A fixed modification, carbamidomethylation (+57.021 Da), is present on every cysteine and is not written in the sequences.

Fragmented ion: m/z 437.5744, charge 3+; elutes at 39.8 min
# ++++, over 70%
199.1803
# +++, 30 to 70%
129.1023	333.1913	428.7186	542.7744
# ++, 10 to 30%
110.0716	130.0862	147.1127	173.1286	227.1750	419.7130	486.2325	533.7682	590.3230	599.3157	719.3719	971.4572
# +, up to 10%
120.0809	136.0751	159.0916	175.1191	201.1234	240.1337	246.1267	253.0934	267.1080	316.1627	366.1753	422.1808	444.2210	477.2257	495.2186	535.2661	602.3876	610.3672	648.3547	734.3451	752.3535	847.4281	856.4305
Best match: IILDHEKEWK (confidence 99%)
Modified residues: none
Theoretical neutral mass: 1309.7030 Da
Share of listed intensity explained: 83%
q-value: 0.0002
Protein's organism: Mus musculus
Stretches of unproven order: K7-E8
Identified fragments: H immonium = 110.0716; y1-H2O = 129.1023; y1-NH3 = 130.0862; y1 = 147.1127; W immonium = 159.0916; a2 = 199.1803; b2 = 227.1750; int. DH = 253.0934; int. HE = 267.1080; y2-NH3 = 316.1627; y2 = 333.1913; int. LDH = 366.1753; y6-H2O++ = 419.7130; y6++ = 428.7186; y3-H2O = 444.2210; y7-H2O++ = 477.2257; y7++ = 486.2325; int. LDHE = 495.2186; y8-H2O++ = 533.7682; y8++ = 542.7744; y4 = 590.3230; y9++ = 599.3157; y5 = 719.3719; y6 = 856.4305; y7 = 971.4572

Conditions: The sample comes from Mus musculus. Experimental condition: strain: E14 mouse embryonic stem cells; material: cell lysate; genotype: stable expression of human PADI4; extract: cyclic peptide pull-down. Enzyme: trypsin. Instrument: Q Exactive, HCD.